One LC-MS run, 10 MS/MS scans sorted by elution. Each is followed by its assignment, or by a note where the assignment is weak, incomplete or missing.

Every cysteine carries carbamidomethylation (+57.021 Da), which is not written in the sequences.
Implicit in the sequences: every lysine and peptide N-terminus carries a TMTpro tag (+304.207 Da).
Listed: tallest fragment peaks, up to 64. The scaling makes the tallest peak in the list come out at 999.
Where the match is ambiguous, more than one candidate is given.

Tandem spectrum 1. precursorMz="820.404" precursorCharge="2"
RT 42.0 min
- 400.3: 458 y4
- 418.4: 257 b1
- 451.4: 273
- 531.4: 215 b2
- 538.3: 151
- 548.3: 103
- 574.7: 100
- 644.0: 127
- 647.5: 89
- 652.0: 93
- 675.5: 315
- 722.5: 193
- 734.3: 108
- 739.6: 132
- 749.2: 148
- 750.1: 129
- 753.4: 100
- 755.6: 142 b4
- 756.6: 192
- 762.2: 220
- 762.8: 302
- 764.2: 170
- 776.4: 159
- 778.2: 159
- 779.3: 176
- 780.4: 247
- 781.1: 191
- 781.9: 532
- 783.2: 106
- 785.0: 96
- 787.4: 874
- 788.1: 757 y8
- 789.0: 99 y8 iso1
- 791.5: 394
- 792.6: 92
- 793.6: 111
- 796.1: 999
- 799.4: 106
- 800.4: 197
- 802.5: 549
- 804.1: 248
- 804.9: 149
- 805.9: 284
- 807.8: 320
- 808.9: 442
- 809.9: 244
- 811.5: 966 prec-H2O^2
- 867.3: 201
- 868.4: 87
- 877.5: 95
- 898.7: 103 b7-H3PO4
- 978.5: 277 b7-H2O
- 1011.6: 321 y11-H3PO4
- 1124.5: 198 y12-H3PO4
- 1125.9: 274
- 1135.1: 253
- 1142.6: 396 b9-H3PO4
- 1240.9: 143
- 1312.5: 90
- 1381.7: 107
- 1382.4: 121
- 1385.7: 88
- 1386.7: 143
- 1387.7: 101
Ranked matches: {"LLGS(+79.97)PGSEDGAPR": "good, 85%", "LLGSPGS(+79.97)EDGAPR": "speculative, 15%"}
The peaks do not settle the modification site.

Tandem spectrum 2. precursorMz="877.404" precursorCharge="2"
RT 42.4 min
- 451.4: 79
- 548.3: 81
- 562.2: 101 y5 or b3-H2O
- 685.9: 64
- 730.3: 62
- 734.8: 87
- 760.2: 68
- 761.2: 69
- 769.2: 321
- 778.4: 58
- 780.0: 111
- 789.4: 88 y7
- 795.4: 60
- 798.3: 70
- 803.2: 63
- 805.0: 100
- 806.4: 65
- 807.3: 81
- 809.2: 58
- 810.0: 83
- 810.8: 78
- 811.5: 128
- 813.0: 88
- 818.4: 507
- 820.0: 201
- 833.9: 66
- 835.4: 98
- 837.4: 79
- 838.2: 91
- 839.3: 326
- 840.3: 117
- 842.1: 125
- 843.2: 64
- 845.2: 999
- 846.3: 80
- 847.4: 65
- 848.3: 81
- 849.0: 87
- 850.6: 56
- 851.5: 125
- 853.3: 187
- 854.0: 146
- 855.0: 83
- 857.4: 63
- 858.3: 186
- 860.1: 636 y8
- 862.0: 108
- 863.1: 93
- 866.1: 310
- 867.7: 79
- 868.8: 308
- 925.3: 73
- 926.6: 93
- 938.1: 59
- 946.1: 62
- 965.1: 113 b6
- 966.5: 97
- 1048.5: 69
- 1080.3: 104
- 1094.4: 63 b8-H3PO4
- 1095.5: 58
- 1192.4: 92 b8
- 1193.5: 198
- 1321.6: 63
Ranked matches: {"SSTS(+79.97)FANIQENAT": "speculative, 25%", "SS(+79.97)TSFANIQENAT": "speculative, 10%", "SST(+79.97)SFANIQENAT": "speculative, 5%", "S(+79.97)STSFANIQENAT": "speculative, 5%"}
The peaks do not settle the modification site.

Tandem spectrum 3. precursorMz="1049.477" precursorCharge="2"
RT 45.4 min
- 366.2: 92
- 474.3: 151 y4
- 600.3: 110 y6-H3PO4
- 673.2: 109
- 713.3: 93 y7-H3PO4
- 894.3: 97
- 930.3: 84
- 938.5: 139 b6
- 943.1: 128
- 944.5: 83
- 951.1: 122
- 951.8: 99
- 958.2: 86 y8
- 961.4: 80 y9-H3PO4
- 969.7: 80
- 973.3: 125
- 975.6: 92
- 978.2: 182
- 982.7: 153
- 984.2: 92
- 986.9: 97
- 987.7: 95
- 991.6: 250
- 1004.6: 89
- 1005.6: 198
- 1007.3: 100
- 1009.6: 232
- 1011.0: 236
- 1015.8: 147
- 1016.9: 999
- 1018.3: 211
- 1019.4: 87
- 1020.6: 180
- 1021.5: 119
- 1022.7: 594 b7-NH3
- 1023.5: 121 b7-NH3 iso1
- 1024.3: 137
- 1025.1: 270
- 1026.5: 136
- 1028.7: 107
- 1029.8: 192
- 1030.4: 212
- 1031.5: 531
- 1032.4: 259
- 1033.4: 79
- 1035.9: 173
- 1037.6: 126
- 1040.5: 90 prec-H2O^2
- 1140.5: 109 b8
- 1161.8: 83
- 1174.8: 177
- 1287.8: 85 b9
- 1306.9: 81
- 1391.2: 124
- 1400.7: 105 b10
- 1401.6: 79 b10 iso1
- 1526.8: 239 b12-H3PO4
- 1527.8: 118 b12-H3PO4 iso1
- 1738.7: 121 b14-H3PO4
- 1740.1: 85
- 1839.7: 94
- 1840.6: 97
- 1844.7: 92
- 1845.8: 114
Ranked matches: {"ETMSGQTTFLGS(+79.97)PDSR": "good, 95%"}

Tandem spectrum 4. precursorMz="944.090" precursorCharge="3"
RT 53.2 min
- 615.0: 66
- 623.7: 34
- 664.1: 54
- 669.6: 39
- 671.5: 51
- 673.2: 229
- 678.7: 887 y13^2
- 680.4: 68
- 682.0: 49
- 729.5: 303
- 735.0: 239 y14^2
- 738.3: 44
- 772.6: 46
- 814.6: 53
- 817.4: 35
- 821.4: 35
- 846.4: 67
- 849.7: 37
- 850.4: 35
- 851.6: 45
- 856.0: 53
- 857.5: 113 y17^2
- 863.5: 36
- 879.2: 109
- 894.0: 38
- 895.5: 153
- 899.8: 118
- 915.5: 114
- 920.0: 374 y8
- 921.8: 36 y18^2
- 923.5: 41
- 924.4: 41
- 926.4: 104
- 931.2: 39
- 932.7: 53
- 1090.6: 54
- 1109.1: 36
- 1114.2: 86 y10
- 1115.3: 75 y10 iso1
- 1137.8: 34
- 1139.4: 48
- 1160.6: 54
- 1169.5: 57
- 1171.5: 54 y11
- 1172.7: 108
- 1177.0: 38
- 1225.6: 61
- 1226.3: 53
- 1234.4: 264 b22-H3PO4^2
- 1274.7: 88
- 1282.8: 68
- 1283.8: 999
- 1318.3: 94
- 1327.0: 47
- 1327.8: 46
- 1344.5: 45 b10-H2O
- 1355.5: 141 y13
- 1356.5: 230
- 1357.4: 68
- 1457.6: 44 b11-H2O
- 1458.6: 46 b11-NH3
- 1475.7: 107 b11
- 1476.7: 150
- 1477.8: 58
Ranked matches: {"TLSQSS(+79.97)ESGTLPSGPPGHTMEVSC": "tentative, 50%", "TLSQSSES(+79.97)GTLPSGPPGHTMEVSC": "speculative, 20%", "TLS(+79.97)QSSESGTLPSGPPGHTMEVSC": "speculative, 15%", "TLSQS(+79.97)SESGTLPSGPPGHTMEVSC": "speculative, 10%"}
The peaks do not settle the modification site.

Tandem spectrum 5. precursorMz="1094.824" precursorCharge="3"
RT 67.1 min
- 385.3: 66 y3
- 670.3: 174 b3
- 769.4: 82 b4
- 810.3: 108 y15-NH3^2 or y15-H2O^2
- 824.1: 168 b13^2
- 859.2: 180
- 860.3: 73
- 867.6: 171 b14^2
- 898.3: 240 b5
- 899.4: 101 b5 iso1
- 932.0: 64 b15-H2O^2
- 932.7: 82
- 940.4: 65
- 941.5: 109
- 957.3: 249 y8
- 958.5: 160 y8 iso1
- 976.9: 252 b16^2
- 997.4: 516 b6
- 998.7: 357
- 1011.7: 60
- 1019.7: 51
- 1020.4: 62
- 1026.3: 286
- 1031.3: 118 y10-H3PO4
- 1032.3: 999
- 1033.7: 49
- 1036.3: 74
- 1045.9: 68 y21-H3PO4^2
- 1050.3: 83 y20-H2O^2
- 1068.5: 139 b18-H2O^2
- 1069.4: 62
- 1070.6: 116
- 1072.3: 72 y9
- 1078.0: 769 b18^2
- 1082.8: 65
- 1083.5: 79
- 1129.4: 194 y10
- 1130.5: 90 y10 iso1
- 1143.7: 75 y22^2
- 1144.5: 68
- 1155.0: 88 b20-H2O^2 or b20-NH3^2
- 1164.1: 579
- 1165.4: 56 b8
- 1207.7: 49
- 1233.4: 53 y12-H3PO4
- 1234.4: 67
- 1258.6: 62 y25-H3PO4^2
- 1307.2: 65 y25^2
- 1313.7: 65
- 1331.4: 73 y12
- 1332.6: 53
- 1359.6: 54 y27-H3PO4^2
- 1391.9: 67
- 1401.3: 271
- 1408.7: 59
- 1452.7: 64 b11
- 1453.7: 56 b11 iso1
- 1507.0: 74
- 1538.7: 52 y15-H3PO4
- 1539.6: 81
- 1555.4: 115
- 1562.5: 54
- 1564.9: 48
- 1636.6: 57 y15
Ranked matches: {"YSDVEVPASVTGHSFASDGDSGTCS(+79.97)PLR": "fair, 80%", "YSDVEVPASVTGHSFASDGDSGT(+79.97)CSPLR": "speculative, 10%", "YSDVEVPASVTGHSFASDGDS(+79.97)GTCSPLR": "speculative, 5%"}
The peaks do not settle the modification site.

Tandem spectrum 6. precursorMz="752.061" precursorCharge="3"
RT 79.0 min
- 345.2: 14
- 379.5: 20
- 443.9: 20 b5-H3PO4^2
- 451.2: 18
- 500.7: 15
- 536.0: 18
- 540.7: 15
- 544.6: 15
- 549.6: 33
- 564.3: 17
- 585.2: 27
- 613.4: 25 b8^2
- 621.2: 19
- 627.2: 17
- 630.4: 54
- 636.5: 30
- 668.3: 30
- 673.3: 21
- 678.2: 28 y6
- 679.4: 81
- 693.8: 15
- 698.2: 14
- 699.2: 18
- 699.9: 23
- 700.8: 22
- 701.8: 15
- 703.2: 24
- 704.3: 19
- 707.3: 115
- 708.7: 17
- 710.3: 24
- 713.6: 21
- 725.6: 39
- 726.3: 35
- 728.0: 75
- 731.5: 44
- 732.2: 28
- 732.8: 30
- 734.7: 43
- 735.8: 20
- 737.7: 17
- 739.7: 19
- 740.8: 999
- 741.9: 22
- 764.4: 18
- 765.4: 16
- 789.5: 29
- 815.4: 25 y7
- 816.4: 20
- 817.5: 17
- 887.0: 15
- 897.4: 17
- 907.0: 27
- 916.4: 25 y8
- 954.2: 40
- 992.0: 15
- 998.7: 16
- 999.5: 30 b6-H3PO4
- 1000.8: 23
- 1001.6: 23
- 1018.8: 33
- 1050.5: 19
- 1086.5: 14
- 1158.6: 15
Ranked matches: {"RNS(+79.97)IEIAGLTHGFEGLR": "good, 90%"}

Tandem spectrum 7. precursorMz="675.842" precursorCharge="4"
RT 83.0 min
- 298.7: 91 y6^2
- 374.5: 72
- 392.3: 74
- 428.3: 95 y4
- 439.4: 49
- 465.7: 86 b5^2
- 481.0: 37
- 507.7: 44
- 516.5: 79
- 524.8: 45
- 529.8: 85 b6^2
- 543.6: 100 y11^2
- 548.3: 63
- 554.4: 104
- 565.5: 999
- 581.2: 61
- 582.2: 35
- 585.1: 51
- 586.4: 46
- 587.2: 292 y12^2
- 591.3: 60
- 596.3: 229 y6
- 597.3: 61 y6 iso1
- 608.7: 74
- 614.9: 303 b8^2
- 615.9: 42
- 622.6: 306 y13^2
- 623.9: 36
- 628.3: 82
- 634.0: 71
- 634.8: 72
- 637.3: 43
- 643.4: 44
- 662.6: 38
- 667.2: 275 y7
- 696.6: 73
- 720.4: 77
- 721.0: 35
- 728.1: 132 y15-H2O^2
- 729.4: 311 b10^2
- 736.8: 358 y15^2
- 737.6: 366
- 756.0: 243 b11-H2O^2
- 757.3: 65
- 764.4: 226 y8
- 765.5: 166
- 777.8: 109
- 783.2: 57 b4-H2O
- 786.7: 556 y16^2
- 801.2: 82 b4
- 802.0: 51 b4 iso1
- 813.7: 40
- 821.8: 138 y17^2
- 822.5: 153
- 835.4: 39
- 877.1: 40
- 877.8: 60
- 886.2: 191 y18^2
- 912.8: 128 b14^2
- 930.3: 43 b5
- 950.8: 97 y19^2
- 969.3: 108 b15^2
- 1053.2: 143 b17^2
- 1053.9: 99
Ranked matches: {"S(+79.97)PTMEQAVQTASAHLPAPAPVGR": "fair, 75%", "SPT(+79.97)MEQAVQTASAHLPAPAPVGR": "speculative, 20%"}
The peaks do not settle the modification site.

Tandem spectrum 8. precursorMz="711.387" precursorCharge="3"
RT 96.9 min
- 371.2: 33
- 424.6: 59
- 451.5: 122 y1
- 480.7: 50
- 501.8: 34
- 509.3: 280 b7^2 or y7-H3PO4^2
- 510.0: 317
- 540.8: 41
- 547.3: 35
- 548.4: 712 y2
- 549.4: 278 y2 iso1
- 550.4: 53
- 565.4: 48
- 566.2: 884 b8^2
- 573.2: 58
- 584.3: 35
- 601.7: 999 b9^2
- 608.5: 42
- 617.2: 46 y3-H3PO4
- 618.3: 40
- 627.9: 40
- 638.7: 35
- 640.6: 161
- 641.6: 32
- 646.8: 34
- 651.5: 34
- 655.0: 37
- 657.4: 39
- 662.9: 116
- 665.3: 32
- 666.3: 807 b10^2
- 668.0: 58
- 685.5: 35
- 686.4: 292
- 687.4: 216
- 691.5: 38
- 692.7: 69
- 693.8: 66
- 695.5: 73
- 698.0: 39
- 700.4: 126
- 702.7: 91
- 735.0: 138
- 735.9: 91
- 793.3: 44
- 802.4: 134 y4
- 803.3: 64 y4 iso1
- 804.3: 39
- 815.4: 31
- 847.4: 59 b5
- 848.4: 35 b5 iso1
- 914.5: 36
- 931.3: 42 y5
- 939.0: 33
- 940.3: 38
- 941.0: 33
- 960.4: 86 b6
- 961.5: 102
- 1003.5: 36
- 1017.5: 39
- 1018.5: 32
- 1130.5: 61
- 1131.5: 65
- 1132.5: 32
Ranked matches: {"SVNEILGLAESS(+79.97)PK": "tentative, 60%", "SVNEILGLAES(+79.97)SPK": "tentative, 40%"}
The peaks do not settle the modification site.

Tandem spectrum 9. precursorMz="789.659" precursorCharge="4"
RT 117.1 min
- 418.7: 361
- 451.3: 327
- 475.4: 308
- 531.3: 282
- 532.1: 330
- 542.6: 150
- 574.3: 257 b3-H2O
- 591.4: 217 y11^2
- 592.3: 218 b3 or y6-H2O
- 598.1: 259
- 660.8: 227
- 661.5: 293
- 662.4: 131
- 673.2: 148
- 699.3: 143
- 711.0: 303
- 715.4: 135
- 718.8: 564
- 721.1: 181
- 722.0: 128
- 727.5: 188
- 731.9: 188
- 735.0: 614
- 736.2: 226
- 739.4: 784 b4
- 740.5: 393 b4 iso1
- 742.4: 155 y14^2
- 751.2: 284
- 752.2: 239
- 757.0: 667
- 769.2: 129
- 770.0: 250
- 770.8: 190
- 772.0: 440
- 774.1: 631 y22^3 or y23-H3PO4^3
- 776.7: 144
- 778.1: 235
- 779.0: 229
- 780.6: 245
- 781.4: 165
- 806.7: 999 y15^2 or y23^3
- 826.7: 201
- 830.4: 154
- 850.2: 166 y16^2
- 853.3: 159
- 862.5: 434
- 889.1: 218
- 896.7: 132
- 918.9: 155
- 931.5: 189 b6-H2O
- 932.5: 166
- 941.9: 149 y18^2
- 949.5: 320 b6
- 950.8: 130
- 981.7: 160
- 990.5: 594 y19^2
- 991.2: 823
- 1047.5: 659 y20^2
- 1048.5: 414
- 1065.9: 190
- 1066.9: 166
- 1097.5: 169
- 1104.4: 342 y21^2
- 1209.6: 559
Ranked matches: {"SLSFPILNPALSQSSQPS(+79.97)PPLPGSHGR": "tentative, 60%", "SLSFPILNPALSQSSQPSPPLPGS(+79.97)HGR": "speculative, 35%"}
The peaks do not settle the modification site.

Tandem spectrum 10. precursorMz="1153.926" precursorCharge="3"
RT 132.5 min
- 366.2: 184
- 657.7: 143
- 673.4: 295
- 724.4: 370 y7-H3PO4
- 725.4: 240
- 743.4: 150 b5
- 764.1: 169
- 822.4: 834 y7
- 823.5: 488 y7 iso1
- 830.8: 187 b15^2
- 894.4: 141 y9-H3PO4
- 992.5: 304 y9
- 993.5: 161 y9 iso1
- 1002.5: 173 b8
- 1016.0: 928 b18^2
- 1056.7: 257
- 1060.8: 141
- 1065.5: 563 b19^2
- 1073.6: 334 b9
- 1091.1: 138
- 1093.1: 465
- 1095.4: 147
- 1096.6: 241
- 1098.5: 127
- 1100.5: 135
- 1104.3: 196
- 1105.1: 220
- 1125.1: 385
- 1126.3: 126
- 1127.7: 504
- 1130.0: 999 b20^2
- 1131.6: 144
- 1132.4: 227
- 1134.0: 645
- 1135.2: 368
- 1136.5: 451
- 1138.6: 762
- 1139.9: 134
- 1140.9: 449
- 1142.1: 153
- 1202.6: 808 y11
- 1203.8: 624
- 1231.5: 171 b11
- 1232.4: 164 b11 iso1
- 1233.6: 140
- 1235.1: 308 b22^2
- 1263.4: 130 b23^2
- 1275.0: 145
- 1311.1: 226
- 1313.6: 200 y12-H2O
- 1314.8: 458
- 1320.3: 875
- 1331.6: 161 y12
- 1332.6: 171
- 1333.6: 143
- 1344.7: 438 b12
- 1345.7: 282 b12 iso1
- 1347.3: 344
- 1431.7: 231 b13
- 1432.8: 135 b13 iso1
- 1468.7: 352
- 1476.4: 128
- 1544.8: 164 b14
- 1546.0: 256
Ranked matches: {"GPGQVSTAASALSLDLQEVEPLGLPQAS(+79.97)PSR": "fair, 80%", "GPGQVSTAASALSLDLQEVEPLGLPQASPS(+79.97)R": "speculative, 15%"}
The peaks do not settle the modification site.

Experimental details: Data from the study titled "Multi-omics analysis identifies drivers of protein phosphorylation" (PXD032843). The sample was taken from Mus musculus. Sample details: strain: Collaborative Cross strains (mixed in multiplex); material: kidney; treatment: fasted 6 hours; extract: Fe-NTA phosphopeptide enrichment; multiplexed samples: male and female mice of 58 Collaborative Cross strains plus pooled reference. For digestion, trypsin was used. Precursors were fragmented using CID. Expect fragment mass errors of up to 0.5 m/z.